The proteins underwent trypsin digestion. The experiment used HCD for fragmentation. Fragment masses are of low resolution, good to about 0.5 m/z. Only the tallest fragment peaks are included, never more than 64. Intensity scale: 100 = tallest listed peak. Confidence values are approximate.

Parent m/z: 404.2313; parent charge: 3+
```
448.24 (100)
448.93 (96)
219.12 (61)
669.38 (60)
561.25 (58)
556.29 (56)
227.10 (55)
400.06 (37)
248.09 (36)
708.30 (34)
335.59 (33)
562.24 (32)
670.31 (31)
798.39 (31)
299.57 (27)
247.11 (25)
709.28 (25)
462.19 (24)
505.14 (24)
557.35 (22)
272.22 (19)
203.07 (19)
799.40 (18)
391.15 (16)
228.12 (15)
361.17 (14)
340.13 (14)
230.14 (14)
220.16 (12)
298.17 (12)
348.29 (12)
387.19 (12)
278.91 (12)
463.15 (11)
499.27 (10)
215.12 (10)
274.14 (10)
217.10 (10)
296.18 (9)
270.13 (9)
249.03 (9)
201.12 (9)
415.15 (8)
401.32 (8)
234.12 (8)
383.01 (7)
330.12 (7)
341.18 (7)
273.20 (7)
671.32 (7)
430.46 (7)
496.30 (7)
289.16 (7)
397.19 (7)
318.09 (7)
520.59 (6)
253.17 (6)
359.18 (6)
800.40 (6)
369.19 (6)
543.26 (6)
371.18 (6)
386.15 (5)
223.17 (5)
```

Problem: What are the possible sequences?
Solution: DSLPELGVKPR (confidence 99%)

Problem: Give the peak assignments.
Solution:
  203.07 b2
  272.22 y2
  278.91 y5++
  298.17 b3-H2O
  335.59 y6++
  397.19 b8-H2O++
  400.06 y3 or y7++
  448.24 y8++
  499.27 y4
  505.14 y9++
  556.29 y5
  557.35 y5 isotope
  669.38 y6
  670.31 y6 isotope
  798.39 y7
  799.40 y7 isotope

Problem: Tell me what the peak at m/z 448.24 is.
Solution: It is y8++ at m/z 448.24: the last 8 residues (PELGVKPR), charge 2+.